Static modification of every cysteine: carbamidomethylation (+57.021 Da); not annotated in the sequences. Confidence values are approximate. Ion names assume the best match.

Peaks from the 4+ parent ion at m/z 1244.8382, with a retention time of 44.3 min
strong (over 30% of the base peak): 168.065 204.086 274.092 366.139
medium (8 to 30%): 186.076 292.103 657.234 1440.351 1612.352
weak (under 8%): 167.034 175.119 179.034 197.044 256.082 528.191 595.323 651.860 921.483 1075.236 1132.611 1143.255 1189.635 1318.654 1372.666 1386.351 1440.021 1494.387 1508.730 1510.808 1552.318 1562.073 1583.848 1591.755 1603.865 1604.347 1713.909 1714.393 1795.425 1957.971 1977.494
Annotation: no assignments
Sequence: not identified
Precursor neutral mass: 4975.324 Da

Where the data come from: The sample: material: plasma. Digest: trypsin. Fragmentation type: HCD.